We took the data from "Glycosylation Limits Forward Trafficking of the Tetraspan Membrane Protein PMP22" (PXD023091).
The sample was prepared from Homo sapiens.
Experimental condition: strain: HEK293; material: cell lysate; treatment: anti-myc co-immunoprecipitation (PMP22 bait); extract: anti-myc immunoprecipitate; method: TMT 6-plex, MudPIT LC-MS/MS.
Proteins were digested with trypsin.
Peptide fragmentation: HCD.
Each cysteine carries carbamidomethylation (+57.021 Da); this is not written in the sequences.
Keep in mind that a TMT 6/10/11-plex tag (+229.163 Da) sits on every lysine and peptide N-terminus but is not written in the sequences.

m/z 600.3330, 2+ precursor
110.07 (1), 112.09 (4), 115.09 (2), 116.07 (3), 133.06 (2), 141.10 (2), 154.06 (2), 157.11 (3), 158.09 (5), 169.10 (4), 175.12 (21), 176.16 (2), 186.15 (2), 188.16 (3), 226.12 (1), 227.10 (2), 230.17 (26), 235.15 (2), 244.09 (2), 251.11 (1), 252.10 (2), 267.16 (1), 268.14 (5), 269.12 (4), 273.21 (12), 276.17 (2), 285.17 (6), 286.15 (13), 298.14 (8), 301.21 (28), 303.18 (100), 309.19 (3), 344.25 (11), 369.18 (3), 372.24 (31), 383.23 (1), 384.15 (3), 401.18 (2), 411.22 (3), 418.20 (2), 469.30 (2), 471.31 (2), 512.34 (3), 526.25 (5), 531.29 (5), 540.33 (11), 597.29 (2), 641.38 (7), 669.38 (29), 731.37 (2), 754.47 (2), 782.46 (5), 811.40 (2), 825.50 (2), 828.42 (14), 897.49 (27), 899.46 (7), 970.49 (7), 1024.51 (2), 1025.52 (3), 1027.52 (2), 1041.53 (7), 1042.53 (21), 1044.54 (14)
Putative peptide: AAPAEIDQR [high]
Elemental formula: C48[13C]4H87N14[15N]O17
Theoretical neutral mass: 1198.6509 Da
Mass error: +0.5 ppm
Share of listed intensity explained: 79%
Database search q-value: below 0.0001
Protein's organism: Homo sapiens
Observed mass: 1198.651 Da
Annotation:
  112.09 imm. R-NH3
  141.10 AP-CO internal
  157.11 y1-H2O
  158.09 y1-NH3
  169.10 AP internal
  175.12 y1
  230.17 intact tag
  244.09 DQ internal
  273.21 a1
  285.17 y2-H2O
  286.15 y2-NH3
  298.14 PAE internal
  301.21 b1
  303.18 y2
  344.25 a2
  369.18 APAE internal
  372.24 b2
  401.18 y3-NH3
  411.22 PAEI internal
  418.20 y3
  469.30 b3
  512.34 a4
  526.25 PAEID internal
  531.29 y4
  540.33 b4
  641.38 a5
  669.38 b5
  731.37 y6
  754.47 a6
  782.46 b6
  811.40 y7-NH3
  828.42 y7
  897.49 b7
  899.46 y8